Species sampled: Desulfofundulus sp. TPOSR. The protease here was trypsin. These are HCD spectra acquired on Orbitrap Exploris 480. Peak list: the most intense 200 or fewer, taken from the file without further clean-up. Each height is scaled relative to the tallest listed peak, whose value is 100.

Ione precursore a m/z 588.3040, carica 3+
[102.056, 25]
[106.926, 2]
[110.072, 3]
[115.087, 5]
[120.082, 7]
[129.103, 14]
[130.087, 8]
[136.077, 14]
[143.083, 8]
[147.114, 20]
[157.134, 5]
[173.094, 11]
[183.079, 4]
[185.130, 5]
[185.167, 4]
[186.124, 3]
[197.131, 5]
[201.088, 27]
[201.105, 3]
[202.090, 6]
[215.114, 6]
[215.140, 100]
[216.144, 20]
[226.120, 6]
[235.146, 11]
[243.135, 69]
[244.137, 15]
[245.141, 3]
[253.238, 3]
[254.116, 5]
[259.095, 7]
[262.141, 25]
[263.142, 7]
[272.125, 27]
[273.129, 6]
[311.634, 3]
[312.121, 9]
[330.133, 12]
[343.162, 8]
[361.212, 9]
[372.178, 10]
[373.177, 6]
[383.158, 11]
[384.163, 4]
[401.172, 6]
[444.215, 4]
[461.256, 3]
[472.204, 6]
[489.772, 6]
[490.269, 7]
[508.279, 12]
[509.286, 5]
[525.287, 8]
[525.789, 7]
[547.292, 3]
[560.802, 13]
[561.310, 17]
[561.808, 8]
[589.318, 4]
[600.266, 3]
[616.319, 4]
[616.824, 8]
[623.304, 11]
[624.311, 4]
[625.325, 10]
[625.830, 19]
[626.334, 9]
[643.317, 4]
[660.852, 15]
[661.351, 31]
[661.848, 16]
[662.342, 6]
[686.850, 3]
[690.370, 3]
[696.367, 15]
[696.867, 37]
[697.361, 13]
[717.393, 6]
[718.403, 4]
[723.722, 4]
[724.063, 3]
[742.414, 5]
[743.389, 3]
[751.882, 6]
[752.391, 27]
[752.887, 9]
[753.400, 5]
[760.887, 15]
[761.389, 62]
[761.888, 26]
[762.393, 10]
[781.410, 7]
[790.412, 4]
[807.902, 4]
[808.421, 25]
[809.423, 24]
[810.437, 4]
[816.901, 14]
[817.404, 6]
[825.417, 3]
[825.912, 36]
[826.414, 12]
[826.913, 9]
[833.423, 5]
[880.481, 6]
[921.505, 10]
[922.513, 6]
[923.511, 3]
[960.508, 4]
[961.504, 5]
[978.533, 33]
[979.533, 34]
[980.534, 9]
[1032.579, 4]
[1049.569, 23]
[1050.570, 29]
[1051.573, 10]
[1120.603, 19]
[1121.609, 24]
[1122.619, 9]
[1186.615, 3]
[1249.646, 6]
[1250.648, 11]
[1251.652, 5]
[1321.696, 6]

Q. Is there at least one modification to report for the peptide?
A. Negative.

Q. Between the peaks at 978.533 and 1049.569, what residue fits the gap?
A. The observed gap, 71.036, agrees with the residue mass of alanine (A), 71.037.

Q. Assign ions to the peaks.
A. 102.056: Imm-E, 115.087: int. AA-CO, 120.082: Imm-F, 129.103: y1-H2O, 130.087: y1-NH3, 143.083: int. AA, 147.114: y1, 173.094: int. EA-CO, 183.079: int. EA-H2O, 186.124: int. GK, 201.088: int. EA, 202.090: int. EA isotope, 215.140: a2, 216.144: a2 isotope, 243.135: b2, 244.137: b2 isotope, 245.141: b2 2nd isotope, 254.116: int. EAA-H2O, 259.095: int. EE, 262.141: y2, 263.142: y2 isotope, 272.125: int. EAA, 273.129: int. EAA isotope, 312.121: int. EEA-H2O, 330.133: int. EEA, 343.162: int. AAEA, 361.212: y3, 372.178: b3, 401.172: int. EEAA, 461.256: y8^2+, 489.772: y9^2+, 490.269: y4-H2O, 508.279: y4, 509.286: y4 isotope, 525.287: y10^2+, 525.789: y10^2+ isotope, 560.802: y11^2+, 616.319: y12-H2O^2+, 616.824: y12-NH3^2+, 623.304: y5, 624.311: y5 isotope, 625.325: y12^2+, 660.852: y13^2+, 696.367: y14^2+, 751.882: y15-H2O^2+, 760.887: y15^2+, 790.412: y7-H2O, 808.421: y7, 809.423: y7 isotope, 816.901: y16-NH3^2+, 817.404: y16-NH3^2+ isotope, 825.417: y16^2+, 921.505: y8, 922.513: y8 isotope, 923.511: y8 2nd isotope, 960.508: y9-H2O, 961.504: y9-NH3, 978.533: y9, 979.533: y9 isotope, 980.534: y9 2nd isotope, 1049.569: y10, 1050.570: y10 isotope, 1051.573: y10 2nd isotope, 1120.603: y11, 1121.609: y11 isotope, 1122.619: y11 2nd isotope, 1249.646: y12

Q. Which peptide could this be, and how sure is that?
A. LEEAAEAAGLGKDFVDK
Confidence in the match: firm, 99%
Alternative assignments: n/a

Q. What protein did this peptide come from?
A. CO-methylating acetyl-CoA synthase (SAMN02745219_00980, A0A1M6DN89, Desulfofundulus thermosubterraneus), residues 685 to 701 (not unique: other genes encoding it, 1).

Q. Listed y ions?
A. y1, y2, y3, y4, y5, y7, y8, y9, y10, y11, y12, y13, y14, y15 and y16.

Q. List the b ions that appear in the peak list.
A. b2 and b3.